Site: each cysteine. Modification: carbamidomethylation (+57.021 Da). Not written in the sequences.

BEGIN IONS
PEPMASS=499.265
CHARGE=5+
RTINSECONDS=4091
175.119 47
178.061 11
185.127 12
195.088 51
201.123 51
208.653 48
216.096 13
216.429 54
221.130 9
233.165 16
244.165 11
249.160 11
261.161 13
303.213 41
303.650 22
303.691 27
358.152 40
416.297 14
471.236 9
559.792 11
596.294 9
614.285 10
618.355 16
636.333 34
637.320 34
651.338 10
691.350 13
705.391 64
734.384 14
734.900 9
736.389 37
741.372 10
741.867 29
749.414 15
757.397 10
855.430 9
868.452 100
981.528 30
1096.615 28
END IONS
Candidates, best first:
#1 ALGHYLKDITFDHIYSSDLKR, 99%
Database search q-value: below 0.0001; From protein: Histidine phosphatase family protein (IGS65_004545, A0AAX1K4N7)
Identified fragments:
ion	m/z
y1	175.119
b2	185.127
int(GH)	195.088
y3²⁺	208.653
y2	303.213
int(GHY)	358.152
y3	416.297
int(LGHY)	471.236
y9²⁺	559.792
y5	618.355
y6	705.391
y12²⁺	741.372
y14²⁺	855.430
y7	868.452
y8	981.528

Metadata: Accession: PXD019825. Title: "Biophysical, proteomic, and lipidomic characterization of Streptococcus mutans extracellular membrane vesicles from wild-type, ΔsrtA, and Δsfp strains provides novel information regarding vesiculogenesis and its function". Taxonomy: Streptococcus mutans serotype C. Sample details: material: cytoplasmic membrane; medium: Terleckyj defined medium; genotype: wild type. The protein sample was treated with trypsin for digestion. The data come from Q Exactive HF.